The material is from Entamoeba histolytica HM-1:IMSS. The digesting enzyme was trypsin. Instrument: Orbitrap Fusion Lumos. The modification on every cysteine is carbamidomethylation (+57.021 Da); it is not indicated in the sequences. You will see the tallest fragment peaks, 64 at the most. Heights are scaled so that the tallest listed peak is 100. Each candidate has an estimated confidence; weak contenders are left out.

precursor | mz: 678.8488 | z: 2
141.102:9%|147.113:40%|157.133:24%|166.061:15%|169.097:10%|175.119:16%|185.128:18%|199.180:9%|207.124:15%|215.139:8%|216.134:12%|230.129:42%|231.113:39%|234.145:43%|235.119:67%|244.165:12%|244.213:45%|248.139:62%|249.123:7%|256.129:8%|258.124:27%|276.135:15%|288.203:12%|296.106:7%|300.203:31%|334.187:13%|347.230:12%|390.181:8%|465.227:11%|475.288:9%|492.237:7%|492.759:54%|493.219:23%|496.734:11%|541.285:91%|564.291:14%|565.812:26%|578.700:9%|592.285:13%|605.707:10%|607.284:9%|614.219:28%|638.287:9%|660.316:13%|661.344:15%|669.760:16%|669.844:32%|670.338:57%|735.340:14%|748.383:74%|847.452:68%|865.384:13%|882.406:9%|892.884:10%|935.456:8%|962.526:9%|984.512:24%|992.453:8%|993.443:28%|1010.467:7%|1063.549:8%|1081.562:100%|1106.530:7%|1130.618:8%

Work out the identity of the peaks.
147.113 is y_1, 234.145 is y_2, 347.230 is y_3, 475.288 is y_4, 748.383 is y_7, 847.452 is y_8, 984.512 is y_9, 492.759 is y_9++, 1081.562 is y_10, 541.285 is y_10++, 276.135 is b_2, 882.406 is b_8, 1010.467 is b_9, 216.134 is y_2-H2O, 1063.549 is y_10-H2O, 258.124 is b_2-H2O, 492.237 is b_4-H2O, 493.219 is b_4-NH3, 592.285 is b_5-NH3, 865.384 is b_8-NH3, 992.453 is b_9-H2O, 993.443 is b_9-NH3, 496.734 is b_9-H2O++, 1106.530 is b_10-NH3, 248.139 is a_2, 669.844 is precursor-H2O++, 670.338 is precursor-NH3++, 207.124 is internal PH-CO, 235.119 is internal PH, 334.187 is internal PHV, 607.284 is internal PHVSGE

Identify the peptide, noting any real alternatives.
QFPHVSGEQLSK (confidence 0.99)

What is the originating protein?
Alpha-1,4 glucan phosphorylase (EHI_138380, C4M3I0), residues 442 to 453.

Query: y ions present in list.
y1, y2, y3, y4, y7, y8, y9 and y10.

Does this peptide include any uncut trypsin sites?
The peptide contains none.